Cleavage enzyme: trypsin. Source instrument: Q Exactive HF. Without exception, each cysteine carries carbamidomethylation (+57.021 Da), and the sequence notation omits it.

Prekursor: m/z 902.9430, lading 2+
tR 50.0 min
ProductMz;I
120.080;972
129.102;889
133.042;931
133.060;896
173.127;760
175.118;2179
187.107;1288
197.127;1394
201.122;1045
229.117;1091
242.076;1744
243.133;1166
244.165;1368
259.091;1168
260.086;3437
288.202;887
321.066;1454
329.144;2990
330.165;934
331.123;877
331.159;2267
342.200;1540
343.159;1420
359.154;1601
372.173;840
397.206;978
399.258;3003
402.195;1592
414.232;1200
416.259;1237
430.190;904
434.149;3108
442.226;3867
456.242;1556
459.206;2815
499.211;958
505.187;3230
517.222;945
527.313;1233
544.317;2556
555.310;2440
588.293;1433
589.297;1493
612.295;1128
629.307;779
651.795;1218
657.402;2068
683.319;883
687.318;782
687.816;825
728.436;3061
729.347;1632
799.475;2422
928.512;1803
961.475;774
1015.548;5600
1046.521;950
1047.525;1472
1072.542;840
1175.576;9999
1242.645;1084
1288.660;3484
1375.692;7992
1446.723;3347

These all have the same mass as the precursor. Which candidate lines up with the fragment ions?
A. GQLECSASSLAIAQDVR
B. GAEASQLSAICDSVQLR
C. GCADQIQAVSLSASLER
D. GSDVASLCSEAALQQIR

GSDVASLCSEAALQQIR, choice D.

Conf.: very strong
Marked peaks: imm(C(cam)) = 133.042, SL-CO internal = 173.127, y1 = 175.118, SL internal = 201.122, b3-H2O = 242.076, b3 = 260.086, y2 = 288.202, a4 = 331.159, b4 = 359.154, a5 = 402.195, y3 = 416.259, b5 = 430.190, b6-H2O = 499.211, b6 = 517.222, y4 = 544.317, y10^2 = 588.293, b7-H2O = 612.295, y5 = 657.402, y6 = 728.436, y7 = 799.475, y8 = 928.512, y9 = 1015.548, y10 = 1175.576, y11 = 1288.660, y12 = 1375.692, y13 = 1446.723